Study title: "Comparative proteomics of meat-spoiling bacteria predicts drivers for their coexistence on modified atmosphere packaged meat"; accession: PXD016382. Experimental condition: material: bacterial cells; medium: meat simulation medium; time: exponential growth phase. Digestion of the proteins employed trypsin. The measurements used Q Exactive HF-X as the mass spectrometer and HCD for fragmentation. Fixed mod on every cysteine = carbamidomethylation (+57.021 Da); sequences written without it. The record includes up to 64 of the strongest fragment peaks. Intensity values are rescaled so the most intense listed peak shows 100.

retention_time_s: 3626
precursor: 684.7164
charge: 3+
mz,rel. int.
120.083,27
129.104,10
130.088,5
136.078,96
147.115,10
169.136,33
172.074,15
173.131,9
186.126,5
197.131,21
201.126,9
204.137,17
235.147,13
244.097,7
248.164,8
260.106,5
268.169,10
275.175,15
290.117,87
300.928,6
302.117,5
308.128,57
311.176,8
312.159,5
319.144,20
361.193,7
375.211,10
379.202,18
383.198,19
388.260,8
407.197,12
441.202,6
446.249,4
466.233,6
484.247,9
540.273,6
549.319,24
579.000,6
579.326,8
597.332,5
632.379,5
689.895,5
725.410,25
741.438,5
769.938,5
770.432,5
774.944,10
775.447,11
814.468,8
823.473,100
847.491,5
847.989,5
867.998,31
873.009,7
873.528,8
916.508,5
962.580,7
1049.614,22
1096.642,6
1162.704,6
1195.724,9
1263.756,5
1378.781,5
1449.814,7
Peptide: GSYVPVADTISGFKEILAGK
Assignment confidence: 99%
Modifications: none | Monoisotopic mass: 2051.0939 Da | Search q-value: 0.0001 | From protein: ATP synthase subunit beta (atpD, A0A2X0QPK8) | Protein positions: 428-447 | Taxon: Brochothrix thermosphacta | Precursor neutral mass: 2051.127 Da | Residues the ladder does not order: G1-Y3, G12-I16
Annotated peaks: 147.115 = y1, 204.137 = y2, 275.175 = y3, 388.260 = y4, 962.580 = y9, 1049.614 = y10, 1162.704 = y11, 1263.756 = y12, 632.379 = y12++, 1378.781 = y13, 689.895 = y13++, 1449.814 = y14, 725.410 = y14++, 774.944 = y15++, 823.473 = y16++, 873.009 = y17++, 308.128 = b3, 407.197 = b4, 129.104 = y1-H2O, 130.088 = y1-NH3, 186.126 = y2-H2O, 814.468 = y16-H2O++, 290.117 = b3-H2O, 379.202 = a4, 169.136 = internal VP-CO, 173.131 = internal IS-CO, 197.131 = internal VP, 201.126 = internal IS, 268.169 = internal PVA, 383.198 = internal PVAD, 484.247 = internal PVADT, 597.332 = internal PVADTI, 120.083 = immonium F, 136.078 = immonium Y, 775.447 = y15++ M+1